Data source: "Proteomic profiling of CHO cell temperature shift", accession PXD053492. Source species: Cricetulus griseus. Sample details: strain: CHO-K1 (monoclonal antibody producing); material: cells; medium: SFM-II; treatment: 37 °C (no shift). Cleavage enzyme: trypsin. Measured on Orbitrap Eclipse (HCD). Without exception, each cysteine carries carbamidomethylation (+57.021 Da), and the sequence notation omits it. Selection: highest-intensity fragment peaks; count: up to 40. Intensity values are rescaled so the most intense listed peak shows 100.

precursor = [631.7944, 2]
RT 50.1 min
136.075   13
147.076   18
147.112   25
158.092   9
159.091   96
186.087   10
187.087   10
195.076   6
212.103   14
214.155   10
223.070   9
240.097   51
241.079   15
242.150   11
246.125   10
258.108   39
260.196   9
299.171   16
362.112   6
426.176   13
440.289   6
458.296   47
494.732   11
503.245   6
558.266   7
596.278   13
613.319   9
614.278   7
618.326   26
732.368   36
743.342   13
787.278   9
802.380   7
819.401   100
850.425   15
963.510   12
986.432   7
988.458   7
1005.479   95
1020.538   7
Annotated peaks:
y1: 147.112
imm(W): 159.091
b2-H2O: 240.097
b2-NH3: 241.079
b2: 258.108
y2: 260.196
internal SNC: 362.112
b3-H2O: 426.176
y4-H2O: 440.289
y4: 458.296
y8-NH3^2: 494.732
y8^2: 503.245
y9-H2O^2: 558.266
y5: 618.326
y6: 732.368
b6-H2O: 787.278
y7-NH3: 802.380
y7: 819.401
y8-NH3: 988.458
y8: 1005.479
Putative peptide: EQWSNCPTIK
Posterior probability: 0.99
Chemical formula: C54H83N15O18S | Precursor error: -1.5 ppm | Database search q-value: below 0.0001 | Measured neutral mass: 1261.574 Da